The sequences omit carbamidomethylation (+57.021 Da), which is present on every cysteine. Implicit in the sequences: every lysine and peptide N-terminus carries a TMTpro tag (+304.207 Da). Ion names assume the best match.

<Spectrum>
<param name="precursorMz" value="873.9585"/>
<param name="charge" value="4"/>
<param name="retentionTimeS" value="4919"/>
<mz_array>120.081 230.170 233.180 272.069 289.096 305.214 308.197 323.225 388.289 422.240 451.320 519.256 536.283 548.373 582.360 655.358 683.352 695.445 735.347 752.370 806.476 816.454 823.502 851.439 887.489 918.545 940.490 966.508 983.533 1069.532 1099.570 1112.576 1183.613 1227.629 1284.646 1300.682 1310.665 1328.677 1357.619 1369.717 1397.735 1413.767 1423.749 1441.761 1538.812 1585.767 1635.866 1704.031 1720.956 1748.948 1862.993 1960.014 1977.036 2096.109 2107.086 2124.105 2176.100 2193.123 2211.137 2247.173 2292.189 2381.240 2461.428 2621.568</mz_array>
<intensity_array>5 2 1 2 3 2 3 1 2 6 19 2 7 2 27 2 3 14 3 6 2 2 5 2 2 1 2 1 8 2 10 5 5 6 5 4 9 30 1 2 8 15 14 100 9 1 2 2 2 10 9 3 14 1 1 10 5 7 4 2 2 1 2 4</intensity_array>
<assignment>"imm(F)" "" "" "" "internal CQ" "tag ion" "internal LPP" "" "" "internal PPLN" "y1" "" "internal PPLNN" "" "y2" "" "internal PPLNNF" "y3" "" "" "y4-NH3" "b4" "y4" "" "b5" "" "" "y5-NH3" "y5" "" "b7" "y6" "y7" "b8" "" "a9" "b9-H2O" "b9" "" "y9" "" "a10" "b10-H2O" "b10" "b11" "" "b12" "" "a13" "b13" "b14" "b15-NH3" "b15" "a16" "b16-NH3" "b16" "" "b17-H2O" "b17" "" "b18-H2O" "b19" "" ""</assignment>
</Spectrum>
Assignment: ERPEAPDQTLPPLNNFSVAECQLMK 0.99
Elemental formula: C140[13C]14H248N36[15N]4O47S2; Explained intensity: 86%; Bond coverage: 20 of 24; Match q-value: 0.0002; Source protein: RAC-beta serine/threonine-protein kinase (Akt2, P47197); Position in protein: 40-64; Protein's organism: Rattus norvegicus; Residues the ladder does not order: E1-E4, P6-D7

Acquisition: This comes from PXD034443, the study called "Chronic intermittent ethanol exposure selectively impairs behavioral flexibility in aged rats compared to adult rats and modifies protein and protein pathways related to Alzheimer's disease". Material from Rattus norvegicus was analysed. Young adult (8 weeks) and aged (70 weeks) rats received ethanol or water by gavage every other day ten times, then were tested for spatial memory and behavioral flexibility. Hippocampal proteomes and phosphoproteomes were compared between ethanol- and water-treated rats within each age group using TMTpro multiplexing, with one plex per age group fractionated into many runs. The sample: material: hippocampus; time: aged (70 weeks old at start); tmt mix: ethanol gavage and water gavage rats; fraction: 23. Digestion of the proteins employed trypsin. The instrument was Q Exactive HF.